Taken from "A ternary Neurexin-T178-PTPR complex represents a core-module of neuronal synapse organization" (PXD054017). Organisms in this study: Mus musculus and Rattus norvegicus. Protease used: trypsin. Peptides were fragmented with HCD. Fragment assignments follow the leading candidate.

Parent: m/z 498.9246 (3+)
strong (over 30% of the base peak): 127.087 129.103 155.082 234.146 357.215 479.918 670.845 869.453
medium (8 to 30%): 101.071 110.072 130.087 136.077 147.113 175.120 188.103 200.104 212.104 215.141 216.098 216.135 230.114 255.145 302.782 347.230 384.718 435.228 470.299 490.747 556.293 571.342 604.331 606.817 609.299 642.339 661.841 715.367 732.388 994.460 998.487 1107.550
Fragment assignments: y1 (147.113); y2 (234.146); y3 (347.230); y5 (604.331); y6 (732.388); y7 (869.453); y7++ (435.228); y8 (998.487); y9++ (556.293); y10++ (606.817); y11++ (642.339); y12++ (670.845); y13+++ (479.918); b2 (155.082); b3 (212.104); y1-H2O (129.103); y1-NH3 (130.087); y2-H2O (216.135); y6-NH3 (715.367); y8-H2O++ (490.747); y12-H2O++ (661.841); a2 (127.087); internal TL (215.141); internal GAT (230.114); imm(Q) (101.071); imm(H) (110.072)
Sequence: GPGATLEHQQEISK
Certainty: 0.99
Not ruled out: none close
Mods: none
Chemical formula: C63H103N19O23
Matched intensity: 78%
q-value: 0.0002
Organism: Rattus norvegicus
Precursor neutral mass: 1493.752 Da
Stretches of unproven order: Q10-E11